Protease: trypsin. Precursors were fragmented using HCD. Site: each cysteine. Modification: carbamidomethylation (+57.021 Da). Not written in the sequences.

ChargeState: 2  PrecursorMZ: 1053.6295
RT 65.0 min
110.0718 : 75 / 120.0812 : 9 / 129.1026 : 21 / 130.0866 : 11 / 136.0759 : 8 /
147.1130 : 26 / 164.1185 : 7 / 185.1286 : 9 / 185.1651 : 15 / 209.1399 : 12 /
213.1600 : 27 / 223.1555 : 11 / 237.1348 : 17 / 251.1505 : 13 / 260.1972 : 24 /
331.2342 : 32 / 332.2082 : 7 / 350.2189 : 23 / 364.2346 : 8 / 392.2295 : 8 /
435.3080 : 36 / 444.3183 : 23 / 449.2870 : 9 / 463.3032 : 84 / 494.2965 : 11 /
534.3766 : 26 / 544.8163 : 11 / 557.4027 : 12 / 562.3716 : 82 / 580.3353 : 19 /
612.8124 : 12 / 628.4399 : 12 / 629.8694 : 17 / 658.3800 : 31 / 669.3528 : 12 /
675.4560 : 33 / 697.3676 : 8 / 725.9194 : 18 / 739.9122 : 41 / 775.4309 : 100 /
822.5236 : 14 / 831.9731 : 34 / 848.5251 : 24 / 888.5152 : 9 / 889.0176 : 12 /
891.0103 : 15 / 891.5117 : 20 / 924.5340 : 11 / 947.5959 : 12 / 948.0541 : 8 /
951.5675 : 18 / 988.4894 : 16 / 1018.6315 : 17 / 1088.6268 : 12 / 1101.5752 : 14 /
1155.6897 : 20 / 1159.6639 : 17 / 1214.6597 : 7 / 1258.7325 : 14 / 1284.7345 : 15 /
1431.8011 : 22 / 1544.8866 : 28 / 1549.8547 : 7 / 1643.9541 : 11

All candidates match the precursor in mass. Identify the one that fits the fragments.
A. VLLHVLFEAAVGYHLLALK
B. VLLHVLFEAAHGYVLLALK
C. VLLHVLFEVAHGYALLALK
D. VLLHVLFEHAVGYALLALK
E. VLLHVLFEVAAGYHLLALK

Result: D, VLLHVLFEHAVGYALLALK.

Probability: 0.99
Fragment matches: 147.1130 = y1; 260.1972 = y2; 331.2342 = y3; 444.3183 = y4; 557.4027 = y5; 628.4399 = y6; 848.5251 = y8; 947.5959 = y9; 1018.6315 = y10; 1155.6897 = y11; 1284.7345 = y12; 1431.8011 = y13; 1544.8866 = y14; 1643.9541 = y15; 891.0103 = y16++; 213.1600 = b2; 463.3032 = b4; 562.3716 = b5; 675.4560 = b6; 822.5236 = b7; 951.5675 = b8; 1088.6268 = b9; 544.8163 = b9++; 1159.6639 = b10; 580.3353 = b10++; 1258.7325 = b11; 629.8694 = b11++; 658.3800 = b12++; 739.9122 = b13++; 1549.8547 = b14; 775.4309 = b14++; 831.9731 = b15++; 888.5152 = b16++; 129.1026 = y1-H2O; 130.0866 = y1-NH3; 185.1651 = a2; 435.3080 = a4; 534.3766 = a5; 185.1286 = int(AL); 209.1399 = int(HV-CO); 223.1555 = int(LH-CO); 237.1348 = int(HV); 251.1505 = int(LH); 350.2189 = int(LHV); 364.2346 = int(LLH); 110.0718 = Imm-H; 120.0812 = Imm-F; 136.0759 = Imm-Y; 889.0176 = b16++ isotope; 891.5117 = y16++ isotope